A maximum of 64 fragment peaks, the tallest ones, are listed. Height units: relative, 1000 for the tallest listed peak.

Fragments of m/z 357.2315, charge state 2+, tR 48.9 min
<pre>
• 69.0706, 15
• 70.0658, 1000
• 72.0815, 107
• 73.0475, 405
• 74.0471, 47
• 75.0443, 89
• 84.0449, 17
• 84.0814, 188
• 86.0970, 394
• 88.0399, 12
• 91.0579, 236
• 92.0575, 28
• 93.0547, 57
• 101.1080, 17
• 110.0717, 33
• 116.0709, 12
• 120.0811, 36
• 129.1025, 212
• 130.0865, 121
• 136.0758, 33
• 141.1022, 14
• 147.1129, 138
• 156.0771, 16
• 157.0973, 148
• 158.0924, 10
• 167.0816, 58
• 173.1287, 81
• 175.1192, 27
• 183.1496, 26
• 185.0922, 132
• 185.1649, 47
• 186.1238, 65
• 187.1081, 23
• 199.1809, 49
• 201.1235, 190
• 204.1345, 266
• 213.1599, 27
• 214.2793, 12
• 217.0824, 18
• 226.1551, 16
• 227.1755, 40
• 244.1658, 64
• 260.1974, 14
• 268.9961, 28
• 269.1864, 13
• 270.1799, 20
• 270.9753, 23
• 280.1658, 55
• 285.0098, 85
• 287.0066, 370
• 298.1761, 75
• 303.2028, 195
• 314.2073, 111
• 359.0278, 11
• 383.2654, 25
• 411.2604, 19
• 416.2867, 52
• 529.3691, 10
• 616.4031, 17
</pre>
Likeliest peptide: PSIIVGK
Confidence in the match: almost certain, 99%
Next best: -
Mods: none
Intensity explained: 69%
Cleavages seen: 6 of 6
From protein: Lipoate--protein ligase 1 (SAV1028, A0A0H3JR16)
Protein positions: 40-46
Species: Staphylococcus aureus
Observed mass: 712.448 Da
Residues the ladder does not order: none
Peaks accounted for: {"70.07": "Imm-P", "72.08": "Imm-V", "84.08": "Imm-K-NH3", "86.10": "Imm-L/I", "101.11": "Imm-K", "129.10": "y1-H2O", "130.09": "y1-NH3", "147.11": "y1", "157.10": "a2", "167.08": "b2-H2O", "173.13": "int SI-CO", "185.09": "b2", "185.16": "int IV-CO", "186.12": "y2-H2O", "187.11": "y2-NH3", "199.18": "int II-CO", "201.12": "int SI", "204.13": "y2", "213.16": "int IV", "227.18": "int II", "270.18": "a3", "280.17": "b3-H2O", "298.18": "b3", "303.20": "y3", "314.21": "int SII", "383.27": "a4", "411.26": "b4", "416.29": "y4", "529.37": "y5", "616.40": "y6"}

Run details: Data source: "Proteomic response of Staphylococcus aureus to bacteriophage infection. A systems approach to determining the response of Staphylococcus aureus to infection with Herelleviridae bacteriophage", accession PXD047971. Sample organism: Staphylococcus aureus. Recorded for this sample: strain: SA191REV (sequence type 239); material: cells; medium: LB. Peptides were produced with trypsin as the protease. Data were collected on Q Exactive HF.